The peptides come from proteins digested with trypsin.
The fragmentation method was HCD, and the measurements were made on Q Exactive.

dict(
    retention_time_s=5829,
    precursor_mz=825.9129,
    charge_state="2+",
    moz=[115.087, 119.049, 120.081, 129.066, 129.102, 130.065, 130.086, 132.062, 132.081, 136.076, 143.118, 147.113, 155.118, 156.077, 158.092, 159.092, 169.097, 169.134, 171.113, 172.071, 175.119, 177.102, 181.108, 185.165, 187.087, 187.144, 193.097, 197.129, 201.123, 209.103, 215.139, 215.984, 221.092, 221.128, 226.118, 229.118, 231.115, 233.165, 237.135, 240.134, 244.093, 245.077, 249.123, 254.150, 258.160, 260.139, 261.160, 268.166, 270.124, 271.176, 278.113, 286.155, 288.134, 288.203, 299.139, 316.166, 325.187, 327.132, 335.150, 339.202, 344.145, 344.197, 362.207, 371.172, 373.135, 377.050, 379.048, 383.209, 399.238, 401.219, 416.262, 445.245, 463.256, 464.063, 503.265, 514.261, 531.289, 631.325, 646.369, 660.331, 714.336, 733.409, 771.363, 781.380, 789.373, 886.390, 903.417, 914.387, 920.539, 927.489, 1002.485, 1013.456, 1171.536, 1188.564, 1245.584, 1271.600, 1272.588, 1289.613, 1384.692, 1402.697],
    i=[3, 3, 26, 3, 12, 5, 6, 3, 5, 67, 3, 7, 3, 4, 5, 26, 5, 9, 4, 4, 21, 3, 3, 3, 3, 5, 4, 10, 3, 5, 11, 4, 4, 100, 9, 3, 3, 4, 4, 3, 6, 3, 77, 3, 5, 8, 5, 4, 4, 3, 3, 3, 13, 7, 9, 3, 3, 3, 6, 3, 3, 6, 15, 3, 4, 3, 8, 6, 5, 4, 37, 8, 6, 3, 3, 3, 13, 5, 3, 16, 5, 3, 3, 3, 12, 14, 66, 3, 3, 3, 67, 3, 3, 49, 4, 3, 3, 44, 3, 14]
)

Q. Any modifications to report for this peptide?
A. Modifications to report: none.

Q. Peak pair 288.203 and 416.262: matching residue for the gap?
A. The gap equals 128.059 and corresponds to glutamine (Q), which has a residue mass of 128.059.

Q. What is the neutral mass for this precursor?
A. Subtract 1.00728 from the m/z and multiply the result by 2: 1649.811 Da.

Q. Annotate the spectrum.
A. 175.12 (y_1), 288.20 (y_2), 416.26 (y_3), 531.29 (y_4), 660.33 (y_5), 789.37 (y_6), 903.42 (y_7), 1002.49 (y_8), 1188.56 (y_9), 1289.61 (y_10), 1402.70 (y_11), 249.12 (b_2), 362.21 (b_3), 463.26 (b_4), 158.09 (y_1-NH3), 271.18 (y_2-NH3), 399.24 (y_3-NH3), 514.26 (y_4-NH3), 771.36 (y_6-H2O), 886.39 (y_7-NH3), 1171.54 (y_9-NH3), 1271.60 (y_10-H2O), 1272.59 (y_10-NH3), 1384.69 (y_11-H2O), 231.12 (b_2-H2O), 344.20 (b_3-H2O), 445.25 (b_4-H2O), 631.33 (b_5-H2O), 221.13 (a_2), 187.14 (internal LT-CO), 197.13 (internal LT-H2O), 215.14 (internal LT), 233.17 (internal FL-CO), 244.09 (internal NE), 245.08 (internal ED), 258.16 (internal WV-CO), 260.14 (internal TW-CO), 261.16 (internal FL), 270.12 (internal TW-H2O), 286.16 (internal WV), 288.13 (internal TW), 373.14 (internal NEE), 383.21 (internal LTW-H2O), 401.22 (internal LTW), 120.08 (imm(F)), 159.09 (imm(W))

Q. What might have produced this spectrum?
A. TFLTWVNEEDQLR, probability 99%

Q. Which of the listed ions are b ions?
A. b2, b3 and b4.

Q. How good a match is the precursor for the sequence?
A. The theoretical m/z is 825.9097, which gives an error of +3.8 ppm.

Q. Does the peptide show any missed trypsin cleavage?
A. The peptide contains none.